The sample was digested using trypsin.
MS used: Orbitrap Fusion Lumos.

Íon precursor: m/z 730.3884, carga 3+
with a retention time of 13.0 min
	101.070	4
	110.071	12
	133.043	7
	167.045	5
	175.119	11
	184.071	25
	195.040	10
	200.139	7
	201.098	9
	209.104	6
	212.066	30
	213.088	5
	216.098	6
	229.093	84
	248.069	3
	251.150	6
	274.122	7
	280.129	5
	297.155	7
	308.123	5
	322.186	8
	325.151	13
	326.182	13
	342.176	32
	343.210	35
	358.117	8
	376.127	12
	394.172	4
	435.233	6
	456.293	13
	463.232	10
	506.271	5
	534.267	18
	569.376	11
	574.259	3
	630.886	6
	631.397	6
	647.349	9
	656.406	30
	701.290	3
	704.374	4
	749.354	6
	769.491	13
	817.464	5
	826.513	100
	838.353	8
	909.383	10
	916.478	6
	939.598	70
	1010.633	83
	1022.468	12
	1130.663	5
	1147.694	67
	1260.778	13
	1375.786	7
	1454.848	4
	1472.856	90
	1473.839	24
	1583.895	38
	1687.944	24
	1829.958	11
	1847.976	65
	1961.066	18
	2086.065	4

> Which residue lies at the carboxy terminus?
It is arginine (R).

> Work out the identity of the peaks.
y1 at 175.119 | y3 at 343.210 | y4 at 456.293 | y5 at 569.376 | y6 at 656.406 | y7 at 769.491 | y8 at 826.513 | y9 at 939.598 | y10 at 1010.633 | y11 at 1147.694 | y12 at 1260.778 | y12²⁺ at 630.886 | y14 at 1472.856 | y16 at 1687.944 | y17 at 1847.976 | y18 at 1961.066 | b2 at 229.093 | b3 at 342.176 | y3-NH3 at 326.182 | y11-NH3 at 1130.663 | y14-H2O at 1454.848 | y15-NH3 at 1583.895 | b2-NH3 at 212.066 | b3-NH3 at 325.151 | a2 at 201.098 | internal-HA at 209.104 | internal-PD at 213.088 | internal-SQ at 216.098 | internal-C(cam)S at 248.069 | internal-LH at 251.150 | internal-IC(cam) at 274.122 | internal-LHA at 322.186 | internal-C(cam)SQ-H2O at 358.117 | internal-C(cam)SQ at 376.127 | internal-PDLH at 463.232 | internal-PDLHA at 534.267 | internal-PDLHAI at 647.349 | imm. Q at 101.070 | imm. H at 110.071 | imm. C(cam) at 133.043

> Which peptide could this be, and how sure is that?
NNIC(cam)SQPDLHAIGLSIIPAR, 99%

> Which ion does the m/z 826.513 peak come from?
Peak at m/z 826.513, assigned y8: the last 8 residues (GLSIIPAR), charge 1+.

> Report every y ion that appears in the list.
y1, y3, y4, y5, y6, y7, y8, y9, y10, y11, y12, y14, y16, y17 and y18.

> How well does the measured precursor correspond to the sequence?
The calculated m/z comes out at 730.3880, for an error of +0.5 ppm.